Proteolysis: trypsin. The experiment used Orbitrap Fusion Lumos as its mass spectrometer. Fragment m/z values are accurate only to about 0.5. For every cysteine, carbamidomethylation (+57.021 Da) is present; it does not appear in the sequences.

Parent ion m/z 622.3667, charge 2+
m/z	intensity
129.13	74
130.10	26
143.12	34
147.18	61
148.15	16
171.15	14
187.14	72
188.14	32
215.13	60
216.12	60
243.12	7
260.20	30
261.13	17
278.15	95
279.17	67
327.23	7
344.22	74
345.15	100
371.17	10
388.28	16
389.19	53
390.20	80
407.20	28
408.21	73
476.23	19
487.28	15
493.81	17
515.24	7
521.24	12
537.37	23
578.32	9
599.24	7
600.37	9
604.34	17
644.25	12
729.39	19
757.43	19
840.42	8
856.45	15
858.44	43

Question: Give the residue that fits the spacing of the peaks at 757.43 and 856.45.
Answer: Gap of 99.02 observed, consistent with residue mass 99.07 for valine (V).

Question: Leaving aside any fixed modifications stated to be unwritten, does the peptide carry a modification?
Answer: Negative.

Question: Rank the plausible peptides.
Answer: GLSKEEIVQLK
Probability: 0.99

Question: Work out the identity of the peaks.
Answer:
129.13: y1-H2O
143.12: a2
147.18: y1
171.15: b2
243.12: y2-NH3
260.20: y2
371.17: y3-NH3
388.28: y3
487.28: y4
493.81: y8²⁺
515.24: b5
537.37: y9²⁺
600.37: y5
644.25: b6
729.39: y6
757.43: b7
840.42: y7-H2O
856.45: b8
858.44: y7